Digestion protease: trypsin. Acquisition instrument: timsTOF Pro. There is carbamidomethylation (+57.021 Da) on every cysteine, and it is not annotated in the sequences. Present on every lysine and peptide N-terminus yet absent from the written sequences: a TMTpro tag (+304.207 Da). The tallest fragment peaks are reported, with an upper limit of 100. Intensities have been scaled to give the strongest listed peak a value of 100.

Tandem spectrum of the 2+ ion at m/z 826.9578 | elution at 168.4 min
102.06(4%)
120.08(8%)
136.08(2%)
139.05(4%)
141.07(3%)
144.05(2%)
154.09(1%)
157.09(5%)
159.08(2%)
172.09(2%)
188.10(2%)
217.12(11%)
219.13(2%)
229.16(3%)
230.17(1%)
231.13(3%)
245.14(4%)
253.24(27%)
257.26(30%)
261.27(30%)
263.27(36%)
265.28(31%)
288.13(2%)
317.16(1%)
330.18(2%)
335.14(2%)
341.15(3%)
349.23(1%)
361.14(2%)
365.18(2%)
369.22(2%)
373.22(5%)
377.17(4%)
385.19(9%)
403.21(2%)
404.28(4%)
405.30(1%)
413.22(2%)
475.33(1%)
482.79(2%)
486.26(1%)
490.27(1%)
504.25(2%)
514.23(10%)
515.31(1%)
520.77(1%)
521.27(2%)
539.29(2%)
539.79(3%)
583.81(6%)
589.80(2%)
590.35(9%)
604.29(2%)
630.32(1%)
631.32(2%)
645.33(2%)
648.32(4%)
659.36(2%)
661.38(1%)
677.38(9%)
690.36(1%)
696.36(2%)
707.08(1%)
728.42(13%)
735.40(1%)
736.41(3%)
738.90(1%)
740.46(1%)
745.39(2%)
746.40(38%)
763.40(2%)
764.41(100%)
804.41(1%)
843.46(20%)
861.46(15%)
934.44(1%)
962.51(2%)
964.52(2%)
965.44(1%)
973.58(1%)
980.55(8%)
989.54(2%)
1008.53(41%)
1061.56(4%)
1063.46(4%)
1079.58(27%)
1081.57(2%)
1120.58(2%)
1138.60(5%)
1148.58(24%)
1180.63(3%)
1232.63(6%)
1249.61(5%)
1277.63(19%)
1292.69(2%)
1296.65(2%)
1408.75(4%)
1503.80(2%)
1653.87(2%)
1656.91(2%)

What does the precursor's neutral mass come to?
M = (m/z − 1.00728) × 2 = 1651.901 Da.

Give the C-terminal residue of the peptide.
Leucine or isoleucine, symbol L/I.

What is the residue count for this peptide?
The peptide has 13 residues.

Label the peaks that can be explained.
1249.61 is y12; 404.28 is b1; 475.33 is b2; 590.35 is b3; 677.38 is b4; 764.41 is b5; 861.46 is b6; 1008.53 is b7; 1079.58 is b8; 1408.75 is b11; 659.36 is b4-H2O; 746.40 is b5-H2O; 843.46 is b6-H2O; 1061.56 is b8-H2O; 1148.58 is b9-H2O; 1277.63 is b10-H2O; 1503.80 is b12-H2O; 736.41 is a5; 361.14 is int. ADSS; 645.33 is int. PFASEL; 102.06 is immonium E; 120.08 is immonium F

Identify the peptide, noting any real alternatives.
* VADSSPFASELLI (99%)